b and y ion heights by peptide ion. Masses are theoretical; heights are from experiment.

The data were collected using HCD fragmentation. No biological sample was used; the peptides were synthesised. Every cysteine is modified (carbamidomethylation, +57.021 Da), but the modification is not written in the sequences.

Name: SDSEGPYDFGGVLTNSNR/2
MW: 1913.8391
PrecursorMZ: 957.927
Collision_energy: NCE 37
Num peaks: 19
175.119 18 y1
203.066 21 b2
289.162 8 y2
290.098 9 b3
376.194 12 y3
476.162 2 b5
490.237 21 y4
591.284 39 y5
704.369 50 y6
720.349 1 y13(2+)
803.437 12 y7
860.458 31 y8
917.480 100 y9
1064.548 81 y10
1179.575 54 y11
1342.639 17 y12
1439.691 19 y13
1496.713 16 y14
1712.787 1 y16

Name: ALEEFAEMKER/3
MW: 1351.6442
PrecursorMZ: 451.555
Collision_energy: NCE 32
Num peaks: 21
175.119 38 y1
185.128 50 b2
216.632 1 y3(2+)
282.152 10 y4(2+)
304.162 27 y2
314.171 2 b3
346.673 8 y5(2+)
382.192 40 y6(2+)
432.257 47 y3
455.726 72 y7(2+)
520.247 24 y8(2+)
563.297 92 y4
584.769 36 y9(2+)
589.774 1 b10(2+)
641.311 5 y10(2+)
692.340 85 y5
763.377 100 y6
910.445 61 y7
1039.488 11 y8
1049.497 1 b9
1168.530 1 y9

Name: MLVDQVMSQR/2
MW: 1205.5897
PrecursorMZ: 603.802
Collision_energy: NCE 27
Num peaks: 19
175.119 9 y1
245.132 88 b2
303.178 5 y2
344.200 15 b3
374.692 3 y6(2+)
390.210 24 y3
432.206 1 y7(2+)
459.227 9 b4
481.740 8 y8(2+)
521.250 44 y4
538.282 5 y9(2+)
587.286 6 b5
620.318 36 y5
686.354 7 b6
748.377 30 y6
817.395 2 b7
863.404 100 y7
962.472 99 y8
1075.556 10 y9

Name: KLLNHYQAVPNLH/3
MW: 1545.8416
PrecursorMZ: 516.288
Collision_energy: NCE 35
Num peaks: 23
156.077 100 y1
240.632 6 y4(2+)
242.186 2 b2
269.161 18 y2
303.690 4 b5(2+)
383.204 5 y3
385.221 3 b6(2+)
449.251 15 b7(2+)
480.257 78 y4
484.769 22 b8(2+)
534.303 10 b9(2+)
539.775 7 y9(2+)
579.325 10 y5
596.797 4 y10(2+)
606.372 19 b5
650.362 9 y6
653.339 6 y11(2+)
709.881 7 y12(2+)
769.436 8 b6
778.421 4 y7
941.484 5 y8
968.531 6 b8
1067.600 7 b9

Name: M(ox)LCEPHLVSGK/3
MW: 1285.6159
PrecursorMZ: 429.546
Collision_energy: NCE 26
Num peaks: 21
147.113 8 y1
204.134 7 y2
252.163 1 y5(2+)
261.127 11 b2
291.166 19 y3
320.692 12 y6(2+)
369.219 100 y7(2+)
390.235 26 y4
392.659 5 b6(2+)
421.157 6 b3
433.740 4 y8(2+)
449.202 2 b7(2+)
503.319 30 y5
513.755 84 y9(2+)
550.200 5 b4
570.298 25 y10(2+)
640.378 10 y6
647.253 3 b5
737.430 43 y7
784.312 1 b6
866.473 5 y8

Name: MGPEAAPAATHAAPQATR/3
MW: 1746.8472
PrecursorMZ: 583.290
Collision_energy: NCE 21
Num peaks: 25
175.119 1 y1
189.069 9 b2
286.122 6 b3
286.661 1 y5(2+)
415.165 15 b4
476.752 2 y9(2+)
486.202 19 b5
512.270 2 y10(2+)
517.740 6 b11(2+)
547.789 1 y11(2+)
553.258 5 b12(2+)
557.239 20 b6
572.315 11 y5
588.777 7 b13(2+)
596.315 100 y12(2+)
631.834 99 y13(2+)
643.352 8 y6
667.352 78 y14(2+)
714.389 9 y7
725.329 1 b8
731.873 25 y15(2+)
780.400 35 y16(2+)
808.911 79 y17(2+)
851.448 2 y8
1191.623 1 y12

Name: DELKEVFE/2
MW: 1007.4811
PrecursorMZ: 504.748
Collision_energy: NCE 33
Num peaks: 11
148.060 100 y1
245.077 56 b2
295.129 50 y2
358.161 7 b3
486.256 12 b4
523.240 2 y4
615.298 40 b5
651.335 23 y5
714.367 58 b6
764.419 22 y6
861.435 9 b7

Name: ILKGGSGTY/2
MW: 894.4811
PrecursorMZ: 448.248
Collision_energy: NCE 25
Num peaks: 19
182.081 100 y1
227.175 28 b2
278.676 1 b6(2+)
283.129 14 y2
307.187 1 b7(2+)
340.150 1 y3
355.270 1 b3
357.711 5 b8(2+)
391.706 1 y8(2+)
412.292 1 b4
427.182 1 y4
469.313 1 b5
484.204 1 y5
541.225 5 y6
556.345 2 b6
613.367 8 b7
669.320 71 y7
714.414 29 b8
782.404 37 y8

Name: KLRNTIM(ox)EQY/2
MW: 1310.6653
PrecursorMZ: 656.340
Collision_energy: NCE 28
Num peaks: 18
182.081 9 y1
242.186 1 b2
310.140 13 y2
363.735 2 b6(2+)
398.287 4 b3
437.252 9 b7(2+)
439.182 3 y3
501.774 24 b8(2+)
512.330 3 b4
565.803 100 b9(2+)
586.218 9 y4
613.378 7 b5
726.462 28 b6
873.497 20 b7
1002.540 26 b8
1070.494 5 y8
1130.599 4 b9
1183.578 5 y9

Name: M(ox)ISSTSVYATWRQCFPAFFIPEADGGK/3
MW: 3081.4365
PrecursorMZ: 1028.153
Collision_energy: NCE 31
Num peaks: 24
147.113 6 y1
204.134 2 y2
261.127 31 b2
261.156 16 y3
348.159 19 b3
376.183 14 y4
435.191 4 b4
447.220 13 y5
673.315 100 y7
786.399 17 y8
920.446 6 y16(2+)
933.468 15 y9
966.443 3 b16(2+)
1013.486 4 y17(2+)
1064.010 4 y18(2+)
1080.536 10 y10
1099.528 11 y19(2+)
1181.060 12 y20(2+)
1230.594 5 y21(2+)
1248.626 15 y12
1274.110 7 y22(2+)
1324.634 6 y23(2+)
1368.150 9 y24(2+)
1411.666 20 y25(2+)

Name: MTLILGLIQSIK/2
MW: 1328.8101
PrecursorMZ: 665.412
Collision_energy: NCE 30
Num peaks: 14
147.113 6 y1
233.095 17 b2
346.180 33 b3
347.229 7 y3
459.264 21 b4
475.287 10 y4
588.372 14 y5
701.456 12 y6
742.453 2 b7
758.477 100 y7
871.561 100 y8
984.645 37 y9
1097.729 19 y10
1198.777 5 y11

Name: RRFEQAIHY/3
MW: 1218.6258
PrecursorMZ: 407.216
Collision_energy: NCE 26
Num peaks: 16
157.108 1 b2(2+)
182.081 17 y1
295.164 2 b4(2+)
313.210 1 b2
319.140 10 y2
359.193 3 b5(2+)
394.712 27 b6(2+)
432.224 1 y3
451.254 100 b7(2+)
503.261 1 y4
519.783 59 b8(2+)
532.270 1 y8(2+)
589.320 1 b4
631.320 1 y5
788.416 2 b6
901.500 3 b7